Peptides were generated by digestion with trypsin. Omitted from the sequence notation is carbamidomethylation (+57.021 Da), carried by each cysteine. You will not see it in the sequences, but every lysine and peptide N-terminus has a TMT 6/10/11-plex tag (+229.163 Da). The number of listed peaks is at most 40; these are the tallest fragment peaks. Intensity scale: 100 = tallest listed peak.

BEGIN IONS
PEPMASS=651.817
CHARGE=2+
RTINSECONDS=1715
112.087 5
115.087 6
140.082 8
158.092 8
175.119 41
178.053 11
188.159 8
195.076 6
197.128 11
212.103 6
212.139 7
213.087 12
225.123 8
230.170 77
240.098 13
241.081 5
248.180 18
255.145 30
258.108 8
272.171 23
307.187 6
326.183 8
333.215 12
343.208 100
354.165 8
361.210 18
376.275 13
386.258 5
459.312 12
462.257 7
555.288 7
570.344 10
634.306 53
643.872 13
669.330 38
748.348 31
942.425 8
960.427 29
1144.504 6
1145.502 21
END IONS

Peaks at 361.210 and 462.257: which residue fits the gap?
A residue mass of 101.048, that of threonine (T), matches the observed gap of 101.047.

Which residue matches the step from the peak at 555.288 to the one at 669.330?
With a residue mass of 114.043, asparagine (N) matches the gap of 114.042.

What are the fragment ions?
112.087 (imm(R-NH3)), 158.092 (y1-NH3), 175.119 (y1), 212.103 (internal NP), 213.087 (internal PD), 230.170 (cleaved tag), 255.145 (y2-NH3), 272.171 (y2), 326.183 (y3-NH3), 333.215 (a1), 343.208 (y3), 361.210 (b1), 462.257 (b2), 555.288 (y5), 634.306 (b4), 669.330 (y6), 748.348 (b5), 942.425 (y9), 960.427 (b7)

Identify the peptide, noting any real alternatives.
MTGDNPDAPR - 99%

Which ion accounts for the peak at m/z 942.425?
For m/z 942.425, the assignment is y9: the last 9 residues (TGDNPDAPR), charge 1+.

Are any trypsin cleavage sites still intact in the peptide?
None were missed.